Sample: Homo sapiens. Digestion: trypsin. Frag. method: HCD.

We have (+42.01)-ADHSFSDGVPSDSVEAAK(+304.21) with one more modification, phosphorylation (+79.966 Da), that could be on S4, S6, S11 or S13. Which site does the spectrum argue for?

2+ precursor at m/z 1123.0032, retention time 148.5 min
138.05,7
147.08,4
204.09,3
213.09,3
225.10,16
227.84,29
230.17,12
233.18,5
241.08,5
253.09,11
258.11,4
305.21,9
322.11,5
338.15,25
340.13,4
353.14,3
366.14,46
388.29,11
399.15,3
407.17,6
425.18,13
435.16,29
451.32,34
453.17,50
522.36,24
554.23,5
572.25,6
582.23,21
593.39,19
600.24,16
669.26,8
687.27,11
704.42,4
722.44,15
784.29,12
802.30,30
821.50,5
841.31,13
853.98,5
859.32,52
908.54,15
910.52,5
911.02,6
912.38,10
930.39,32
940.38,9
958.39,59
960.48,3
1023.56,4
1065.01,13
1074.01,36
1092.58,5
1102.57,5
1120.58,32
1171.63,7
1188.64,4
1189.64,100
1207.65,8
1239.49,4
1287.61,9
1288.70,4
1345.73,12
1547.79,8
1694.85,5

Site = S11; peptide = (+42.01)-ADHSFSDGVPS(+79.97)DSVEAAK(+304.21). The modification must be on S11, not on S13, to fit y6 at 908.54 and y7 at 1023.56. The evidence from b7 at 802.30, b8 at 859.32 and b9 at 958.39 fits S11 and not S6. ion(s): b4 at 453.17, b8 at 859.32 and b9 at 958.39 | fits: S11 | does not fit: S4.

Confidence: 0.99
Annotated peaks: int HS at 225.10, int DH at 253.09, whole tag at 305.21, int DHS-H2O at 322.11, a3 at 338.15, int DHS at 340.13, b3 at 366.14, a4 at 425.18, b4-H2O at 435.16, y1 at 451.32, b4 at 453.17, y2 at 522.36, a5 at 572.25, b5-H2O at 582.23, y3 at 593.39, b5 at 600.24, b6-H2O at 669.26, b6 at 687.27, y4-H2O at 704.42, y4 at 722.44, b7-H2O at 784.29, b7 at 802.30, y5 at 821.50, b8-H2O at 841.31, b8 at 859.32, y6 at 908.54, a9 at 930.39, b9-H2O at 940.38, b9 at 958.39, y7 at 1023.56, precursor-H3PO4^2 at 1074.01, y8-H3PO4 at 1092.58, y9-H3PO4 at 1189.64, b12-H3PO4 at 1239.49, y9 at 1287.61, y10-H3PO4 at 1288.70, y11-H3PO4 at 1345.73, y13-H3PO4 at 1547.79, y14-H3PO4 at 1694.85